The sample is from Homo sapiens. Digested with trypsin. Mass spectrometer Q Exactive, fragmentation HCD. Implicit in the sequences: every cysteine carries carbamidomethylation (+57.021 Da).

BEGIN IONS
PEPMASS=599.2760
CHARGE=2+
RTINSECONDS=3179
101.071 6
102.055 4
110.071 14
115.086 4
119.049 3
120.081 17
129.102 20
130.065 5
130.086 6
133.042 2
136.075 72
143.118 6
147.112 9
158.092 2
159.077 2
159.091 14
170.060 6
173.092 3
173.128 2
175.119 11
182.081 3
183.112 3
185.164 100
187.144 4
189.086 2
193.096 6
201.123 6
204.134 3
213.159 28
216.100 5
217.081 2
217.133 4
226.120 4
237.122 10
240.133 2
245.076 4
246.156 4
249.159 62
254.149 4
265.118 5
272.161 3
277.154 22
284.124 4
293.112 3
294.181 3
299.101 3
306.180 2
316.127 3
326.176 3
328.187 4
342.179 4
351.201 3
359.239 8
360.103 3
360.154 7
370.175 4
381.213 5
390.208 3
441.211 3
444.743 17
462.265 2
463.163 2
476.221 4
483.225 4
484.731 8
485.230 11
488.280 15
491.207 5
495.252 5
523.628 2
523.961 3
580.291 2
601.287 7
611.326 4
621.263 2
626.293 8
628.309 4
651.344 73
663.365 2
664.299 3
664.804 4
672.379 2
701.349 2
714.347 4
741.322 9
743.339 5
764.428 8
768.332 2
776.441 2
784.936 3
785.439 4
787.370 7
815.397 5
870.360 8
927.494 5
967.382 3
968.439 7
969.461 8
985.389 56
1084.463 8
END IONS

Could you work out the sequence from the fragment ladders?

A precursor at m/z 599.2760 with charge 2+ means a neutral mass of 1196.537 Da.

Start at 19.018 (water plus a proton) and follow the y series from the C-terminus:
y1 147.112: +128.094 = K
y2 294.181: +147.069 = F
y3 381.213: +87.032 = S
y4 495.252: +114.039 = N
y5 626.293: +131.041 = M
y6 741.322: +115.029 = D
y7 870.360: +129.038 = E
y8 985.389: +115.029 = D
y9 1084.463: +99.074 = V
The last y ion falls 113.08 short of MH+, which corresponds to L/I

b-ion ladder, read starting at the N-terminus, from a single proton (1.007):
b2 213.159: +212.152 = a gap, perhaps L/I + V
b3 328.187: +115.028 = D

Match: LVDEDMNSFK, calculated mass 1196.538 Da. Telling L from I takes more than these masses.

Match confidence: 0.99
Fragment matches: a2 = 185.164; y8 = 985.389; b2 = 213.159; y2-NH3 = 277.154; y1-H2O = 129.102; Imm-F = 120.081; y1 = 147.112; y6 = 741.322; y5 = 626.293; y9 = 1084.463; y7 = 870.360; y1-NH3 = 130.086; y3 = 381.213; y4 = 495.252; b3 = 328.187; Imm-E = 102.055; y2 = 294.181; DED internal = 360.103; y8-H2O = 967.382